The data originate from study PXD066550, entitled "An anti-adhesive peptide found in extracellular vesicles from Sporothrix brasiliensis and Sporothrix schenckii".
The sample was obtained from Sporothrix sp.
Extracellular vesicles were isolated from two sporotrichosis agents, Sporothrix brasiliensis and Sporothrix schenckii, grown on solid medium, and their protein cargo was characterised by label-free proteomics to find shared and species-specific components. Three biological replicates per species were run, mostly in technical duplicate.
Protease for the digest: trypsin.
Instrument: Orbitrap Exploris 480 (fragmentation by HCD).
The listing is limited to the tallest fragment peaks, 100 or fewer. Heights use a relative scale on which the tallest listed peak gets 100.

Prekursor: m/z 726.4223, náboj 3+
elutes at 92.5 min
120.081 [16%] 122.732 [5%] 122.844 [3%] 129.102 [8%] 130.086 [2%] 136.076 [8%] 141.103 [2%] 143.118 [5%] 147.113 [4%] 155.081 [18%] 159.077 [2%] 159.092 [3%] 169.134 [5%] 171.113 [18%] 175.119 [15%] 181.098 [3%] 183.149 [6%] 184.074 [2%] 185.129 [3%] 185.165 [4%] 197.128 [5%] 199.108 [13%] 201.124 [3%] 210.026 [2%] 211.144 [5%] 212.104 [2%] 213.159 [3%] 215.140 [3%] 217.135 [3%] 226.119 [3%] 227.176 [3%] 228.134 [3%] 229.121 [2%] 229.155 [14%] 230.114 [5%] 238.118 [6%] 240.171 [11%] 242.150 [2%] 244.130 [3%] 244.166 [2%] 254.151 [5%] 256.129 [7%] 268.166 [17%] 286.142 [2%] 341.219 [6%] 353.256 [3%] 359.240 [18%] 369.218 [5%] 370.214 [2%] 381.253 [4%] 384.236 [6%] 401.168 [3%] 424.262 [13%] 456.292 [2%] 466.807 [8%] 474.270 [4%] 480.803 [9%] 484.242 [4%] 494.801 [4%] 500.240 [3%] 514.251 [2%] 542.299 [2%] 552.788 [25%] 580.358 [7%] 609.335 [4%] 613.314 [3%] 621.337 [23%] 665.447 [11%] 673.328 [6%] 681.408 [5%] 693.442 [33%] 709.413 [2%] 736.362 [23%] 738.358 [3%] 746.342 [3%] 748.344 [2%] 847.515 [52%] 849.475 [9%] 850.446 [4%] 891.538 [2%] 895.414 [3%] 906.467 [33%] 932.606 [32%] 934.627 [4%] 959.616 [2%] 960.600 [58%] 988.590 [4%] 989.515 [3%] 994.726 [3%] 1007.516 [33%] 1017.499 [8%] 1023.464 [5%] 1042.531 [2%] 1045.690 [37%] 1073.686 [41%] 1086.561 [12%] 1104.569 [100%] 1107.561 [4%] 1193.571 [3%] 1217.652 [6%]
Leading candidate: INRPVIPGILPTGIDFDALR (confidence 99%)
PTMs: none; Elemental formula: C100H165N27O27; Monoisotopic mass: 2176.2368 Da; Precursor error: +3.8 ppm; Intensity explained: 77%; Residues whose order the peaks leave open: I1-N2, P4-V5, P7-G8, G13-I14, A18-L19
Assignments: [(1104.57, "y(10)"), (960.60, "b(9)"), (847.52, "b(8)"), (1073.69, "b(10)"), (1045.69, "a(10)"), (906.47, "y(8)"), (693.44, "b(6)"), (1007.52, "y(9)"), (932.61, "a(9)"), (552.79, "y(10)^2"), (736.36, "y(6)"), (621.34, "y(5)"), (155.08, "PG internal"), (359.24, "y(3)"), (171.11, "GI internal"), (268.17, "IPG internal"), (120.08, "F immonium"), (175.12, "y(1)"), (424.26, "b(8)^2"), (199.11, "PT internal"), (1086.56, "y(10)-H2O"), (665.45, "a(6)"), (480.80, "b(9)^2"), (256.13, "PTG internal"), (580.36, "b(5)"), (384.24, "b(3)"), (238.12, "PTG-H2O internal"), (183.15, "IP-CO internal"), (1217.65, "y(11)"), (197.13, "PV internal"), (211.14, "IP internal"), (169.13, "PV-CO internal"), (143.12, "GI-CO internal"), (474.27, "y(4)"), (381.25, "IPGI internal"), (484.24, "PTGID internal"), (185.17, "VI-CO internal"), (609.34, "y(11)^2"), (228.13, "b(2)"), (213.16, "VI internal"), (227.18, "IL internal"), (181.10, "PT-H2O internal"), (185.13, "AL internal"), (286.14, "GID internal"), (229.12, "y(4)-NH3^2"), (159.08, "TG internal")]